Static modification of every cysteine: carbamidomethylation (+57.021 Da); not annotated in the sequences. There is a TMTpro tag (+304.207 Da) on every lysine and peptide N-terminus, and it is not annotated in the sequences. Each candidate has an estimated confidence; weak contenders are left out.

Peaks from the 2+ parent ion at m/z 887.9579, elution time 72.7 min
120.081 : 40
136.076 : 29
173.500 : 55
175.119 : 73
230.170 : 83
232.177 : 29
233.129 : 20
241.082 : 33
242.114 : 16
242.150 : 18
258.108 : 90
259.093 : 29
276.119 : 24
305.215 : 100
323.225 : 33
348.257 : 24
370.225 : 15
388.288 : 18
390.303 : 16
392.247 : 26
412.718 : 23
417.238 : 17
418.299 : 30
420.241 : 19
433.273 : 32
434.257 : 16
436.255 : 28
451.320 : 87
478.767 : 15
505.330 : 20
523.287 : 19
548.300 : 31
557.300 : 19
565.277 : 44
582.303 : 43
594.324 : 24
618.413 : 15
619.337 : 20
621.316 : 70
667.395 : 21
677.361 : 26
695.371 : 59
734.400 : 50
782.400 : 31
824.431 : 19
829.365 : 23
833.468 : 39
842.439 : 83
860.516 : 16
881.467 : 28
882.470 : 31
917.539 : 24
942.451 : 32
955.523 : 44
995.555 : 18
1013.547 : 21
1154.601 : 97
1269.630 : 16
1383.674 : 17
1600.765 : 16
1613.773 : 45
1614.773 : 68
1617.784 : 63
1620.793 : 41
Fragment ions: [(305.215, "whole tag"), (1154.601, "y9"), (175.119, "y1"), (621.316, "b3"), (734.400, "b4"), (565.277, "y4-17"), (582.303, "y4"), (120.081, "immonium F"), (833.468, "b5"), (942.451, "y7"), (136.076, "immonium Y"), (392.247, "b1"), (829.365, "y6"), (1383.674, "y11"), (1269.630, "y10")]
Top hit: SNDLVLSCPYFR [99%]
PTMs: only the fixed ones | Chemical formula: C73[13C]7H124N18[15N]2O23S | Monoisotopic mass: 1773.9044 Da | Neutral mass: 1773.901 Da | Residues the ladder does not order: S7-C8, P9-F11

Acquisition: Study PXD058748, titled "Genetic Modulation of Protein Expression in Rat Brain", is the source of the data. The sample comes from Rattus norvegicus. Experimental condition: material: whole brain. Cleavage enzyme: trypsin. Fragmentation was carried out by HCD, with Orbitrap Fusion as the instrument.